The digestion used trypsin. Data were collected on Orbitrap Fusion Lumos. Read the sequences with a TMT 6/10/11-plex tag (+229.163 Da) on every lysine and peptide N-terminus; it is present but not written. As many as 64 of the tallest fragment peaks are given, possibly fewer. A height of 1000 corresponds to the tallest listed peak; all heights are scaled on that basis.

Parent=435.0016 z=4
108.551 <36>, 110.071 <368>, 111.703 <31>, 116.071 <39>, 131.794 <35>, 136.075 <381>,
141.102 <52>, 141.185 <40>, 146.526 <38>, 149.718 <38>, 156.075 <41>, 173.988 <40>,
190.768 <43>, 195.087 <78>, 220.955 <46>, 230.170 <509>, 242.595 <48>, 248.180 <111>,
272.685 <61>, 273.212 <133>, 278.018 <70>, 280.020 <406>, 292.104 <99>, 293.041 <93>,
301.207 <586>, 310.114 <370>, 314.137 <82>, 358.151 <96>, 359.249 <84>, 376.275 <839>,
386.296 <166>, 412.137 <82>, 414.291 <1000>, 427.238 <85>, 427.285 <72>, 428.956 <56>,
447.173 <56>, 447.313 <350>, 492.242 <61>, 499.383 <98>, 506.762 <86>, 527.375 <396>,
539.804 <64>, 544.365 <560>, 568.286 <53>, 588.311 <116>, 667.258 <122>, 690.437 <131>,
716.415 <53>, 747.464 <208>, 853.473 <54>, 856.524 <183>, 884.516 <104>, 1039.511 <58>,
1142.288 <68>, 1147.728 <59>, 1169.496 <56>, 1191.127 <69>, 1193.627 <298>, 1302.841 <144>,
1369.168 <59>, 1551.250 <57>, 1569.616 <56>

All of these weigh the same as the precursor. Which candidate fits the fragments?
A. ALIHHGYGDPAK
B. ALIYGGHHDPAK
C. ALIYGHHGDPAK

C, ALIYGHHGDPAK.

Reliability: 0.99
Assigned peaks: 376.275 y1, 447.313 y2, 544.365 y3, 272.685 y3++, 716.415 y5, 853.473 y6, 427.238 y6++, 301.207 b1, 414.291 b2, 527.375 b3, 690.437 b4, 747.464 b5, 884.516 b6, 539.804 b8++, 1193.627 b9, 359.249 y1-NH3, 588.311 b9-H2O++, 273.212 a1, 386.296 a2, 499.383 a3, 856.524 a6, 195.087 GH internal, 310.114 HGD internal, 358.151 YGH internal, 447.173 HHGD internal, 110.071 imm(H), 136.075 imm(Y), 230.170 cleaved tag